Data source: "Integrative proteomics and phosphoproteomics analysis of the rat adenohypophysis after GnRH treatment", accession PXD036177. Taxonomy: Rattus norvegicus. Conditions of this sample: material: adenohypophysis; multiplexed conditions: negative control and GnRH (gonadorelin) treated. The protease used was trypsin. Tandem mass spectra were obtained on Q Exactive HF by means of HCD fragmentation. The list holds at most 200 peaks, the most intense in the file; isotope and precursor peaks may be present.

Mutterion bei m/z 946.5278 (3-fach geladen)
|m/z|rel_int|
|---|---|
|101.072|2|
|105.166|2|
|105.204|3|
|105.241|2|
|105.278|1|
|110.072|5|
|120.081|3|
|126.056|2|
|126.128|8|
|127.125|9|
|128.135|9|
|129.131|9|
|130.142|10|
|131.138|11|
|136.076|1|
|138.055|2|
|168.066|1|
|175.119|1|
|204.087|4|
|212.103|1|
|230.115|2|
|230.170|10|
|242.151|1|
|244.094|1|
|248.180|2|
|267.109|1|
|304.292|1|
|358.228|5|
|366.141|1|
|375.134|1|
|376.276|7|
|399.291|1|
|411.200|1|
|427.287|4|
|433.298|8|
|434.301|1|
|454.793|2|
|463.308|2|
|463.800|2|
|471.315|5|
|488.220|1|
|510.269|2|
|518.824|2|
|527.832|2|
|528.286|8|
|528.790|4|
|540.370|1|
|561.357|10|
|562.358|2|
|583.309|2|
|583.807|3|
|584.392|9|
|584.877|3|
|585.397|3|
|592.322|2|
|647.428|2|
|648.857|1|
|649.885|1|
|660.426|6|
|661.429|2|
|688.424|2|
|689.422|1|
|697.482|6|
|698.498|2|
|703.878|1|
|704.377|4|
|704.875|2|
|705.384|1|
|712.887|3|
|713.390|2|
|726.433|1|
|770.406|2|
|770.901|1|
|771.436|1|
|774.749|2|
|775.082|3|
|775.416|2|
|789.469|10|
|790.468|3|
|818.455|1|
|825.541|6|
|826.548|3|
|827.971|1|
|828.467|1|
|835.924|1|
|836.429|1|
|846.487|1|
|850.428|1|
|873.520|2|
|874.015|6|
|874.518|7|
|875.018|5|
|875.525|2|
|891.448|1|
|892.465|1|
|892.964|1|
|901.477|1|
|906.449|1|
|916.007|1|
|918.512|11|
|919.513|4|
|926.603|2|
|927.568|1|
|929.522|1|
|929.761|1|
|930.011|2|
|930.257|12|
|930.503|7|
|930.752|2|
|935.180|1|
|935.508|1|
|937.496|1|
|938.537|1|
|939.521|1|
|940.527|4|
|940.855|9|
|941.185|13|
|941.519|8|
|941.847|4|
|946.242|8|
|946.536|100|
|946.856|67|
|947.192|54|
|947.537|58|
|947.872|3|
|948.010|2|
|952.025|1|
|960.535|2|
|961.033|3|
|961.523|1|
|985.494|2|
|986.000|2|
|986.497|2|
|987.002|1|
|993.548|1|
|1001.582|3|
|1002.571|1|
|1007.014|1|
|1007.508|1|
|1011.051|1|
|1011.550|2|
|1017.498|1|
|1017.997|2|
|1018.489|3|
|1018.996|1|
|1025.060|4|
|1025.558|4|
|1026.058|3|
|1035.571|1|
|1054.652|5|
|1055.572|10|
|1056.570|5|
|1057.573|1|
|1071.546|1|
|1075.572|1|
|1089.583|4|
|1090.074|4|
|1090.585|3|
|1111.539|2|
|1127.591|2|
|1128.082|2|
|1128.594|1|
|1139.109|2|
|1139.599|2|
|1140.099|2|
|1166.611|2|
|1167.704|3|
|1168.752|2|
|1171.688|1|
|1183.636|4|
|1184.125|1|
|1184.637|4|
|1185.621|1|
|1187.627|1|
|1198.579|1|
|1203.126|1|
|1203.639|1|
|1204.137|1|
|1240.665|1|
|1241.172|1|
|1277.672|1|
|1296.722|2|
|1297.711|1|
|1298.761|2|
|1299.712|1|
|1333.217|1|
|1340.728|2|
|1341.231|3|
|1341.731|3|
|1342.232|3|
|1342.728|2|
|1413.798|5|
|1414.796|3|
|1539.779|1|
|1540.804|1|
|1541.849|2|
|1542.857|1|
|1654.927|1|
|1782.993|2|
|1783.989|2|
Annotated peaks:
101.072	Q immonium
110.072	H immonium
126.128	reporter ion
127.125	reporter ion
128.135	reporter ion
129.131	reporter ion
130.142	reporter ion
131.138	reporter ion
212.103	internal QT-H2O
230.115	internal QT
230.170	intact tag
242.151	internal LQ
244.094	internal DQ
267.109	internal HE
358.228	b1
375.134	internal MDQ
376.276	y1
433.298	y2
434.301	y2 M+1
471.315	b2
488.220	internal QLMD
528.286	y7++
528.790	y7++ M+1
561.357	y3
562.358	y3 M+1
583.309	y8-H2O++
583.807	y8-NH3++
584.392	b3
585.397	b3 M+1
592.322	y8++
648.857	y9++
660.426	y4
661.429	y4 M+1
697.482	b4
703.878	y10-H2O++
704.377	y10-NH3++
704.875	y10-NH3++ M+1
712.887	y10++
713.390	y10++ M+1
770.406	y11++
770.901	y11++ M+1
789.469	y5
790.468	y5 M+1
825.541	b5
826.548	b5 M+1
835.924	y12++
836.429	y12++ M+1
892.465	y13++
892.964	y13++ M+1
901.477	y6-NH3
918.512	y6
919.513	y6 M+1
926.603	b6
940.527	p-H2O+++
940.855	p-NH3+++
941.185	p-NH3+++ M+1
941.519	p-NH3+++ M+2
941.847	p-NH3+++ M+3
952.025	b14-NH3++
960.535	b14++
961.033	b14++ M+1
1007.014	y15++
1007.508	y15++ M+1
1025.060	b15++
1025.558	b15++ M+1
1026.058	b15++ M+2
1054.652	b7
1055.572	y7
1056.570	y7 M+1
1057.573	y7 M+2
1089.583	b16++
1127.591	y17++
1139.109	b17++
1166.611	y8-NH3
1183.636	y8
1184.637	y8 M+1
1203.126	b18++
1240.665	y19++
1241.172	y19++ M+1
1296.722	y9
1298.761	b9
1413.798	b10
1414.796	b10 M+1
1539.779	y11
1541.849	b11
1542.857	b11 M+1
1654.927	b12
1782.993	b13
1783.989	b13 M+1
Matches:
1. (tmt)-QLLLQTQLMDQLQHEEVQGK(tmt) (99%)
Formula: C118[13C]8H211N31[15N]2O38S; Monoisotopic mass: 2836.5523 Da; Precursor mass error: +3.3 ppm; Bonds covered: 19 of 19; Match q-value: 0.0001; Source protein: Golgin subfamily A member 2 (Golga2, Q62839); Protein positions: 646-665; Measured neutral mass: 2836.562 Da